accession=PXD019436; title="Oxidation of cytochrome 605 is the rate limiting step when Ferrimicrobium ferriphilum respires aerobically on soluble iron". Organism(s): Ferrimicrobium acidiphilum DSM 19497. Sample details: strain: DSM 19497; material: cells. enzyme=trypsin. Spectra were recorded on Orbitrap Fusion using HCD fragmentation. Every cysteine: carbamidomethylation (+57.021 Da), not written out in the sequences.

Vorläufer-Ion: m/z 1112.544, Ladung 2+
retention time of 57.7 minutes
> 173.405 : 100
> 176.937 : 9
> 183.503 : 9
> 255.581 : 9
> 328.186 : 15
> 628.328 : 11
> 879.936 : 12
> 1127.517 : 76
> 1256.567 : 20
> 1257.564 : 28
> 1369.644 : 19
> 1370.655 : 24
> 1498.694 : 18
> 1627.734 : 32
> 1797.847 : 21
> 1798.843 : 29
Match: LVDVGLEELEPW[+31.9898]FDDLFR
Probability: 0.35
Observed mass: 2223.073 Da
Peaks accounted for: y8+ = 1127.517, y9+ = 1256.567, y10+ = 1369.644, y11+ = 1498.694, y12+ = 1627.734, y14+ = 1797.847, b3+ = 328.186, y9+ isotope = 1257.564, y10+ isotope = 1370.655, y14+ isotope = 1798.843